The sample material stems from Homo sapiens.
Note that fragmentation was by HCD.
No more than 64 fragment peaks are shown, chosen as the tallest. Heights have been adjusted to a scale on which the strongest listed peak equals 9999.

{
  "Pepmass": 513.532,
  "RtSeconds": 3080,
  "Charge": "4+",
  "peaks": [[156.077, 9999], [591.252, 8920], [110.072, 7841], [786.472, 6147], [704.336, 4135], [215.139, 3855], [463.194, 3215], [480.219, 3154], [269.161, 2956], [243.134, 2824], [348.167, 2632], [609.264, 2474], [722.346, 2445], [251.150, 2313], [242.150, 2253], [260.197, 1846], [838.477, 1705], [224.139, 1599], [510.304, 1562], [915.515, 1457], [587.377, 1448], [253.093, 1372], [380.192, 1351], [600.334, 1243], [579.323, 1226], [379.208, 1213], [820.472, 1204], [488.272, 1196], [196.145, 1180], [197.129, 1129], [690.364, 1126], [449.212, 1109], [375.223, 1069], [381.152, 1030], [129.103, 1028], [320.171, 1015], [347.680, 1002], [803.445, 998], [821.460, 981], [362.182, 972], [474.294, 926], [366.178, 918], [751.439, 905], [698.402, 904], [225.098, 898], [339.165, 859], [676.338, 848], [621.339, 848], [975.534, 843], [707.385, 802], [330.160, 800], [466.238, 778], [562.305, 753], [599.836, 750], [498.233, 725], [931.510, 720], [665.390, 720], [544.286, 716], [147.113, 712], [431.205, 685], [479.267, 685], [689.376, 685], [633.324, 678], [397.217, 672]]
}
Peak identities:
156.077 y1
591.252 b5-18
110.072 imm H
704.336 b6-18
463.194 b4-18
480.219 internal VHDQ
269.161 y2
348.167 b3-18
609.264 b5
722.346 b6
251.150 y2-18
242.150 internal QL
838.477 y7
510.304 y4
253.093 internal HD
380.192 y3-17
600.334 y10-17^2+
379.208 y3-18
820.472 y7-18
488.272 y8^2+
381.152 internal HDQ
821.460 y7-17
366.178 b3
751.439 y6
225.098 internal HS
621.339 y5-17
975.534 y8
707.385 b12^2+
466.238 internal QLHS
599.836 y10-18^2+
665.390 y11^2+
479.267 y8-18^2+
397.217 y3
Possible sequences:
#1 EVHDQLLQLHSIQLQLH	0.99
Formula: C91H147N27O27 | Calculated mass: 2050.0960 Da | Share of listed intensity explained: 64% | Cleavages seen: 11 of 16 | From protein: Golgi-associated PDZ and coiled-coil motif-containing protein (GOPC, Q9HD26) | Protein positions: 118-134 | Neutral mass: 2050.099 Da